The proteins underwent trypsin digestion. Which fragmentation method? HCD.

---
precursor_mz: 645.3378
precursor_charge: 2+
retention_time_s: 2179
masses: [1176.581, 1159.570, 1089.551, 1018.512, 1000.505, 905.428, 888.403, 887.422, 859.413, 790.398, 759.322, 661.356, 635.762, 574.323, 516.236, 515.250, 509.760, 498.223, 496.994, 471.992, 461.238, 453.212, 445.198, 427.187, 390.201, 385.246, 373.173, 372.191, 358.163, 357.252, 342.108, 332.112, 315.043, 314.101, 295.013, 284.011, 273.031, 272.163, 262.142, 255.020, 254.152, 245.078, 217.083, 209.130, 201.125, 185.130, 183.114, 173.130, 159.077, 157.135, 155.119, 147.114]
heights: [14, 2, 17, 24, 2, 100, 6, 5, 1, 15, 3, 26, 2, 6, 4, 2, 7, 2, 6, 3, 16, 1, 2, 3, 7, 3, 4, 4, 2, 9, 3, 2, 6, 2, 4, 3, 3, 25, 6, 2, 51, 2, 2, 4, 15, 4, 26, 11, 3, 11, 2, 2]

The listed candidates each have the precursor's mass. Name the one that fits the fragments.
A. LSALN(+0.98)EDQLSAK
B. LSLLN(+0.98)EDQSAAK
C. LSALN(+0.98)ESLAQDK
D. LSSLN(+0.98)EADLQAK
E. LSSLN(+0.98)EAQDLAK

Select C (LSALN(+0.98)ESLAQDK). The matched b and y ions number 12 for A, 4 for B, 15 for C, 5 for D and 5 for E.

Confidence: 0.99
Peak identities:
m/z 147.114: y1
m/z 157.135: internal-AL-CO
m/z 159.077: internal-SA
m/z 173.130: a2
m/z 183.114: b2-H2O
m/z 185.130: internal-AL
m/z 201.125: b2
m/z 217.083: internal-ES
m/z 245.078: internal-N(+0.98)E
m/z 254.152: b3-H2O
m/z 262.142: y2
m/z 272.163: b3
m/z 314.101: internal-N(+0.98)ES-H2O
m/z 332.112: internal-N(+0.98)ES
m/z 357.252: a4
m/z 358.163: internal-LN(+0.98)E
m/z 372.191: y3-H2O
m/z 373.173: y3-NH3
m/z 385.246: b4
m/z 390.201: y3
m/z 445.198: internal-LN(+0.98)ES
m/z 461.238: y4
m/z 509.760: y9 2+
m/z 574.323: y5
m/z 661.356: y6
m/z 790.398: y7
m/z 887.422: y8-H2O
m/z 888.403: y8-NH3
m/z 905.428: y8
m/z 1000.505: y9-H2O
m/z 1018.512: y9
m/z 1089.551: y10
m/z 1176.581: y11